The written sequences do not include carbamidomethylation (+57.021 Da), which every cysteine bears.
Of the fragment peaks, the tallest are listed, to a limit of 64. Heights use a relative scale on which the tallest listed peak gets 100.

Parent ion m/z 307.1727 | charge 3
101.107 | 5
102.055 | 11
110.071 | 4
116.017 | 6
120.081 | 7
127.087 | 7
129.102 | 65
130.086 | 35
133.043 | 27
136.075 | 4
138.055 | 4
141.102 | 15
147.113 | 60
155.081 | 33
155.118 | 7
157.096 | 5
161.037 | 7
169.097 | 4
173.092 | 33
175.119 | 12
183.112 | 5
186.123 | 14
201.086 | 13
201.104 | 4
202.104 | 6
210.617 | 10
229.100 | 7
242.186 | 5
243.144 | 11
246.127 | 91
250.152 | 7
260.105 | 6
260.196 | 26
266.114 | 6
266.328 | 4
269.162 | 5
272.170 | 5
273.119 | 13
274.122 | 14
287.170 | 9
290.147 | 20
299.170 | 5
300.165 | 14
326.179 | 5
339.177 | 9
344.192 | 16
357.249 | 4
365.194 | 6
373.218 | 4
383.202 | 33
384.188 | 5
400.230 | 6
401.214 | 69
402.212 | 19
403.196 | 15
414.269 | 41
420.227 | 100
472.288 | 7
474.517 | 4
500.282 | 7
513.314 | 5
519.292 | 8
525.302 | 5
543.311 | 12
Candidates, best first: {"KGTGGVCIK": 0.99}
Modifications: only the fixed ones
Chemical formula: C38H70N12O12S
Theoretical neutral mass: 918.4957 Da
Backbone bonds with an ion: 7 of 8
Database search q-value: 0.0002
Interpreted peaks: {"y1": 147.113, "y2": 260.196, "y3": 420.227, "y3^2": 210.617, "y4": 519.292, "b2": 186.123, "b3": 287.170, "b4": 344.192, "b5": 401.214, "b6": 500.282, "y1-H2O": 129.102, "y1-NH3": 130.086, "y2-H2O": 242.186, "y3-NH3": 403.196, "y3-NH3^2": 202.104, "b2-NH3": 169.097, "b3-H2O": 269.162, "b4-H2O": 326.179, "b5-H2O": 383.202, "b5-NH3": 384.188, "a1": 101.107, "a5": 373.218, "a6": 472.288, "int GV": 157.096, "int CI-CO": 246.127, "int VC": 260.105, "int GTGG": 273.119, "int CI": 274.122, "imm C(cam)": 133.043}

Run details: Source organism: Marchantia polymorpha. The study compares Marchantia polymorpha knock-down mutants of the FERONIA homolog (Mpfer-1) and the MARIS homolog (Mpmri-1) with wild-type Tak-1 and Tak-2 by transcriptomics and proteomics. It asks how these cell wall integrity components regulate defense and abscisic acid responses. Sample conditions: run type: fraction series; material: thallus with rhizoids; pooled conditions: Tak-1, Tak-2, Mpfer-1, Mpmri-1; extract: strong cation exchange fractionation; fraction: SCX fraction 8. Peptides were generated by digestion with trypsin. Instrument: Q Exactive Plus, HCD.